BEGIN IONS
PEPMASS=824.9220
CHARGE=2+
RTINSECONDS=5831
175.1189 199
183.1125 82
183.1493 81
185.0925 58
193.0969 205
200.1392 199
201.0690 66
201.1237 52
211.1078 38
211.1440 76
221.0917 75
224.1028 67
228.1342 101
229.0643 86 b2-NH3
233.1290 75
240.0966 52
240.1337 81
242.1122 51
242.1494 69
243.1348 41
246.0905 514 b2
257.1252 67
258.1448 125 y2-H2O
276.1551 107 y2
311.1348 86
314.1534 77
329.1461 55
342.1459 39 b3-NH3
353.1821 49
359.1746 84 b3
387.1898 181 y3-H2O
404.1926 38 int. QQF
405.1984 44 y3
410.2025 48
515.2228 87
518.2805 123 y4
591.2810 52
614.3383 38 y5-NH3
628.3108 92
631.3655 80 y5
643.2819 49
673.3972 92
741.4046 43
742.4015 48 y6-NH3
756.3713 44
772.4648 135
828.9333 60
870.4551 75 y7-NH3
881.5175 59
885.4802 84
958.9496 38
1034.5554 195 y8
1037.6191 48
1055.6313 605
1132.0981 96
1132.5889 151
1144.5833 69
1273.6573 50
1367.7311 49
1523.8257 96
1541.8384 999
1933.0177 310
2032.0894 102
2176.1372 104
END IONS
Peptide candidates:
1. MNIQQFQQLLEEK: 99%
Formula: C72H117N19O23S
Explained intensity: 24%
Cleavages seen: 7 of 12
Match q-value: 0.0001
Protein match: Ribosomal RNA small subunit methyltransferase G (rsmG, A0A0B6AFV0)
Location: 1-13
Precursor neutral mass: 1647.829 Da
Order not fixed by the main ion series: M1-N2, F6-Q8, E12-K13

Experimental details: Taxonomy: Priestia megaterium NBRC 15308 = ATCC 14581. Sample details: strain: NBRC 15308 (ATCC 14581). Digest: trypsin. Instrument used: Q Exactive.